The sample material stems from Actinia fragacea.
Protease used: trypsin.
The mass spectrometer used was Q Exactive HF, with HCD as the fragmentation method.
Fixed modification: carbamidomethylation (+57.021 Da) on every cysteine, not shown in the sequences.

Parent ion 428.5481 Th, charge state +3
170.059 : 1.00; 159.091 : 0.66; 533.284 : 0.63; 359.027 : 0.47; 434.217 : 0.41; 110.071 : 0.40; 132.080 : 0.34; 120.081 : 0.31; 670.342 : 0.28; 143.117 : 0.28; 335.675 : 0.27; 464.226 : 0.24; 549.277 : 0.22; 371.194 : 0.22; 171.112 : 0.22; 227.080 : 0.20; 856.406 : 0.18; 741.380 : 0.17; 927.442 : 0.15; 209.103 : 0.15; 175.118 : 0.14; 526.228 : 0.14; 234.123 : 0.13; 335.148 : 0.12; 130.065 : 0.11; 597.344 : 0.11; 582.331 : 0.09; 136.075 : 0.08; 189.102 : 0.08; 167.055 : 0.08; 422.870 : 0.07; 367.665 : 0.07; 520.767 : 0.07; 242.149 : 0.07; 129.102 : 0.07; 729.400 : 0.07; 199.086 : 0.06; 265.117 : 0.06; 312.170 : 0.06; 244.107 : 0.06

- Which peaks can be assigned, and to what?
  175.118 [y1+], 335.148 [y2+], 434.217 [y3+], 533.284 [y4+], 670.342 [y5+], 335.675 [y5++], 741.380 [y6+], 371.194 [y6++], 856.406 [y7+], 927.442 [y8+], 464.226 [y8++], 520.767 [y9++], 549.277 [y10++], 244.107 [b2+], 422.870 [parent-NH3+++], 143.117 [internal GL-CO], 171.112 [internal GL], 209.103 [internal AH], 242.149 [internal GLA], 110.071 [H immonium], 159.091 [W immonium]

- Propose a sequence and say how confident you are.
  WGLADAHVVCR - very strong, 99%

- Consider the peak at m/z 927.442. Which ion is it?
  The ion y8+ gives the peak at m/z 927.442; it corresponds to the last 8 residues (ADAHVVCR), charge 1+.

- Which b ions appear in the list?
  b2.

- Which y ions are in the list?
  y1, y2, y3, y4, y5, y6, y7, y8, y9 and y10.